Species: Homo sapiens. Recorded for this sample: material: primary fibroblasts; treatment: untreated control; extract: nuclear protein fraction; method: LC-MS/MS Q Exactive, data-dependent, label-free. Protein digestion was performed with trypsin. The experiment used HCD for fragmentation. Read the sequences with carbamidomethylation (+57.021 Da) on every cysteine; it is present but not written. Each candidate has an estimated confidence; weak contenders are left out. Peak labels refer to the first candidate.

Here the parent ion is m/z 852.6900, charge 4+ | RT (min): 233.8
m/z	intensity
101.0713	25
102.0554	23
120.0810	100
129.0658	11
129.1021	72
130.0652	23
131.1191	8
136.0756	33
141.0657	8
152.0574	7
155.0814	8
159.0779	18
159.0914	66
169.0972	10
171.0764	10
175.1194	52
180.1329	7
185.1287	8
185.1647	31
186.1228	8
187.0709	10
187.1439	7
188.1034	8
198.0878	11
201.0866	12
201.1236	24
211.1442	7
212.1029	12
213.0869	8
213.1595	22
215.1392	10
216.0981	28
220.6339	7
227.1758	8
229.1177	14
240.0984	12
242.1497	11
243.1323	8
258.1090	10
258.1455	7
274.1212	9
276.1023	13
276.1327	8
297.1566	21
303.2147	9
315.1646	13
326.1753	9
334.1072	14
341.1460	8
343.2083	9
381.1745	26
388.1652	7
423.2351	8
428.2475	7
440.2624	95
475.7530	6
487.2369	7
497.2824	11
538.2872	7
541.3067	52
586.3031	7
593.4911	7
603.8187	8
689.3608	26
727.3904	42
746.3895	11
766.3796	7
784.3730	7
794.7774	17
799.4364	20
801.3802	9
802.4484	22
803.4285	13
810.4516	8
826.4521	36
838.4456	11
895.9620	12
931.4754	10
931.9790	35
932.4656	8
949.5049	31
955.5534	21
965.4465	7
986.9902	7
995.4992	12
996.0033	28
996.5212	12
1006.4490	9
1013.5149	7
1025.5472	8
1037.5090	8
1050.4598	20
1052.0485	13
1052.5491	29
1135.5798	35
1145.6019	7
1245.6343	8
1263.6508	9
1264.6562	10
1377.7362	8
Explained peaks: 101.0713 immonium Q, 102.0554 immonium E, 120.0810 immonium F, 159.0914 immonium W, 175.1194 y1, 188.1034 a2, 198.0878 b2-H2O, 216.0981 b2, 220.6339 y4++, 297.1566 b3-H2O, 315.1646 b3, 343.2083 y3, 381.1745 internal PPAD, 388.1652 internal LCN, 423.2351 y4-NH3, 428.2475 b4, 440.2624 y4, 541.3067 y5, 603.8187 y11++, 727.3904 y6, 746.3895 y13++, 784.3730 b7-NH3, 801.3802 b7, 826.4521 y7, 838.4456 y15++, 895.9620 y16++, 931.4754 y17++, 931.9790 y17++ M+1, 986.9902 y18-NH3++, 995.4992 y18++, 996.0033 y18++ M+1, 1052.0485 y19++, 1052.5491 y19++ M+1, 1245.6343 y22-NH3++
Best hit: NTVLCNVVEQFLQADLAREPPADVWTPPAR picked at isotope +1
Certainty: high, 85%
Other contenders: none
Modified residues: only the fixed ones | Elemental formula: C151H236N42O46S | Theoretical neutral mass: 3405.7140 Da | Share of listed intensity explained: 49% | Protein: E3 ubiquitin/ISG15 ligase TRIM25 (TRIM25, Q14258) | Protein's organism: Homo sapiens | Measured neutral mass: 3406.731 Da (M+1 peak) | Residues whose order the peaks leave open: N1-T2, C5-V7, V8-F11, L16-A17, R18-E19, P20-D23, P28-A29